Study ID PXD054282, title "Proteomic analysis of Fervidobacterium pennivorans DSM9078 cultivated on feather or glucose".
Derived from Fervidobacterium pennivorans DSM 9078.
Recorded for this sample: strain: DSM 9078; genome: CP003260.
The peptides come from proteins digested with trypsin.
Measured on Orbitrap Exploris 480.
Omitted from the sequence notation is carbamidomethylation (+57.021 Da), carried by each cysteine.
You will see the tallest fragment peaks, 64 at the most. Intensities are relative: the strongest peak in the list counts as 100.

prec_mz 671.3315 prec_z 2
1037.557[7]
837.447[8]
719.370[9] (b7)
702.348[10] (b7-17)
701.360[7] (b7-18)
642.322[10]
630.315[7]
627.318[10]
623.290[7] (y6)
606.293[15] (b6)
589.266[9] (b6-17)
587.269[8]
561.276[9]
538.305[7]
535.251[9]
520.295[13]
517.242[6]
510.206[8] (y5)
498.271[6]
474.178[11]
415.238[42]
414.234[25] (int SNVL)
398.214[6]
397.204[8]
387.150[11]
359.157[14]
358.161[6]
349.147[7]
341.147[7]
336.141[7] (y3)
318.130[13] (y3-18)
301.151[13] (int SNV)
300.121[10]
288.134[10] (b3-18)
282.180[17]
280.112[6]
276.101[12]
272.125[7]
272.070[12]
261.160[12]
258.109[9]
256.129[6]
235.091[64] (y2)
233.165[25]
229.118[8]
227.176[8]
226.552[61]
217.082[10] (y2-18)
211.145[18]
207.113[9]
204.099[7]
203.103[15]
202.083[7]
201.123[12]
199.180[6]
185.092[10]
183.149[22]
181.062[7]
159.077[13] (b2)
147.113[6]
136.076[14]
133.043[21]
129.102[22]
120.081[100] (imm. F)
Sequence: ASFSNVLLSSTTD
How sure: confident, 99%
Lower-ranked matches: n/a
PTMs: none
Formula: C57H92N14O23
Calculated mass: 1340.6460 Da
Error: +1.8 ppm
Share of listed intensity explained: 36%
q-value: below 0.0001
Source protein: Uncharacterized protein (Ferpe_1343, H9UD27)
Position in protein: 347-359
Taxon: Fervidobacterium pennivorans
Observed mass: 1340.648 Da
Peptide ends: one end was not made by the enzyme
Order not shown by the fragments: A1-S2, F3-V6, T12-D13